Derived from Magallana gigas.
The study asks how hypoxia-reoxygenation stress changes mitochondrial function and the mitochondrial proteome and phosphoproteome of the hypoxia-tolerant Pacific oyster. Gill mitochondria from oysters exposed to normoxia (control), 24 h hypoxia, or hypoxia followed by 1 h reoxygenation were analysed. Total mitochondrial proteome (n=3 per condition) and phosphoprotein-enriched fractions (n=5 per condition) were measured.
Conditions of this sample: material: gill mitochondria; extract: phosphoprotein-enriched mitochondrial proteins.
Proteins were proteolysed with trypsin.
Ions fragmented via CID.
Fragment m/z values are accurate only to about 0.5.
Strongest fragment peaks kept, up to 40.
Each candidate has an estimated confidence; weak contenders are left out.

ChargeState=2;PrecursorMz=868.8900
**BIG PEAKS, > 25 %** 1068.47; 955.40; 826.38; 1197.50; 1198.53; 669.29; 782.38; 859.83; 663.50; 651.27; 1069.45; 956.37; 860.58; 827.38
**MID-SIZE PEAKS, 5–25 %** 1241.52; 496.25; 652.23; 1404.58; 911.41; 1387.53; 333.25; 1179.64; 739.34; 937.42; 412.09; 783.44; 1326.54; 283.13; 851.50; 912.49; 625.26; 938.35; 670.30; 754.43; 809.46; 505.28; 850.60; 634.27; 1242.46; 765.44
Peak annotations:
333.25	y(2)
496.25	y(3)
625.26	y(4)
739.34	y(5)
826.38	y(6)
955.40	y(7)
1068.47	y(8)
1197.50	y(9)
663.50	y(10)^2+
283.13	b(3)
412.09	b(4)
669.29	b(6)
782.38	b(7)
911.41	b(8)
1241.52	b(11)
1404.58	b(12)
937.42	y(7)-H2O
651.27	b(6)-H2O
765.44	b(7)-NH3
1387.53	b(12)-NH3
859.83	precursor-H2O^2+
670.30	b(6) isotope
783.44	b(7) isotope
827.38	y(6) isotope
912.49	b(8) isotope
956.37	y(7) isotope
1069.45	y(8) isotope
1198.53	y(9) isotope
1242.46	b(11) isotope
Matches:
  (pyro)-QGNEKEIESNEYWK (99%)
PTMs: cyclisation to pyroglutamate on the N-terminus; Formula: C76H109N19O28; Theoretical neutral mass: 1735.7689 Da; Precursor error: -2.0 ppm; Matched intensity: 87%; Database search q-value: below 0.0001; Precursor neutral mass: 1735.765 Da; Residues whose order the peaks leave open: Q1-N3, W13-K14